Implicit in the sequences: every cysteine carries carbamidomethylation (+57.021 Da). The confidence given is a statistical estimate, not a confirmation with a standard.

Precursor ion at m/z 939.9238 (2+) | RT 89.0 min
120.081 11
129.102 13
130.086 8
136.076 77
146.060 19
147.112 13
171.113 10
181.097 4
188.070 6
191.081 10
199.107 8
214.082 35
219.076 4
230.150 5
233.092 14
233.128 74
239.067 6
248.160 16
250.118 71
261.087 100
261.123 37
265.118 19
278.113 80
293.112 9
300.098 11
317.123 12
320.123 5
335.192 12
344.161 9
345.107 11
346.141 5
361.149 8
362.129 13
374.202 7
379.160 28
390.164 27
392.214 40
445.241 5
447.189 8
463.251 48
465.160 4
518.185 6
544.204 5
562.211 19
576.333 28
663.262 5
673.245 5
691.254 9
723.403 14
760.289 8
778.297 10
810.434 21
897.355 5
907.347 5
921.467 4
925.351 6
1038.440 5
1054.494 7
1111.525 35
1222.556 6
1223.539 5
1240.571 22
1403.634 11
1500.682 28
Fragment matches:
147.112 → y1
248.160 → y2
335.192 → y3
392.214 → y4
463.251 → y5
576.333 → y6
723.403 → y7
810.434 → y8
1054.494 → y10
1111.525 → y11
1240.571 → y12
1403.634 → y13
1500.682 → y14
278.113 → b2
379.160 → b3
129.102 → y1-H2O
130.086 → y1-NH3
230.150 → y2-H2O
374.202 → y4-H2O
445.241 → y5-H2O
921.467 → y9-H2O
1222.556 → y12-H2O
1223.539 → y12-NH3
261.087 → b2-NH3
361.149 → b3-H2O
250.118 → a2
171.113 → int TP-CO
181.097 → int TP-H2O
199.107 → int TP
233.128 → int PY-CO
261.123 → int PY
265.118 → int YT
293.112 → int YE
390.164 → int PYE
447.189 → int PYEG
465.160 → int YEGD
562.211 → int PYEGD
691.254 → int PYEGDE
120.081 → immonium F
136.076 → immonium Y
Candidates, best first:
  NYTPYEGDESFLAGSTK (0.99)
Modified residues: none
Molecular formula: C83H119N19O31
Monoisotopic mass: 1877.8319 Da
Matched intensity: 81%
Bonds covered: 14 of 16
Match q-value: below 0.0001
Species: Proteus mirabilis
Neutral mass: 1877.833 Da

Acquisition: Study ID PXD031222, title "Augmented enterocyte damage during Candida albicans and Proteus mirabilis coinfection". The study covers Candida albicans and Proteus mirabilis HI4320. Recorded for this sample: strain: HI4320; medium: KBM cell culture medium; treatment: none (unconditioned medium); time: 5 h. Digestion enzyme: trypsin. The mass spectrometer was Q Exactive HF.